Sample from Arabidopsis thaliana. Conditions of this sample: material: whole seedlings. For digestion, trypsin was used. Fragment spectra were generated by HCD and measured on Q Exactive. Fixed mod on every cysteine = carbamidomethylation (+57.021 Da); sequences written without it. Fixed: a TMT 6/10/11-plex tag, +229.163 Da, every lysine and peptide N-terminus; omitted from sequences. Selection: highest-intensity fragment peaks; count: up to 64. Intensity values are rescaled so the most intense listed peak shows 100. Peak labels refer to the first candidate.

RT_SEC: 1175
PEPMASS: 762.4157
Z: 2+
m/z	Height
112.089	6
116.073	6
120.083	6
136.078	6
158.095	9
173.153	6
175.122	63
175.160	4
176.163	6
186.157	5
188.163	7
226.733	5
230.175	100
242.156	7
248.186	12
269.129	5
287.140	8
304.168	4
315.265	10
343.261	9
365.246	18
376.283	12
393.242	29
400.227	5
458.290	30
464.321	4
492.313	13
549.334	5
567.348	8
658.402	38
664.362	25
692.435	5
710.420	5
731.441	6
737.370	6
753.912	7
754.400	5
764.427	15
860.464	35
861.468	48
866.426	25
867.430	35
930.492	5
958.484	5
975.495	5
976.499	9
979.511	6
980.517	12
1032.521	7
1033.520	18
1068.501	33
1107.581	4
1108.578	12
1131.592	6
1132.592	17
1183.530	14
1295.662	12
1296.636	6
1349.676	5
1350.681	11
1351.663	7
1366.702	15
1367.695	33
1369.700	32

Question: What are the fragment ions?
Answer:
- 175.122: y1+ +R
- 304.168: y2+ +E
- 658.402: y5+ +LQL
- 860.464: y7+ +SD
- 975.495: y8+ +N[+0.9840]
- 1032.521: y9+ +G
- 1131.592: y10+ +V
- 393.242: b1+ +Y
- 492.313: b2+ +V
- 549.334: b3+ +G
- 664.362: b4+ +N[+0.9840]
- 866.426: b6+ +SD
- 979.511: b7+ +L
- 1107.581: b8+ +Q
- 158.095: y1-NH3+
- 287.140: y2-NH3+
- 400.227: y3-NH3+
- 365.246: a1+
- 464.321: a2+
- 112.089: Imm-R-NH3
- 136.078: Imm-Y
- 230.175: whole tag

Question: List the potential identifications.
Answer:
- YVGN[+0.9840]SDLQLER [99%]

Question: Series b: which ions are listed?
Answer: b1, b2, b3, b4, b6, b7 and b8.

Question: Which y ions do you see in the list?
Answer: y1, y2, y5, y7, y8, y9 and y10.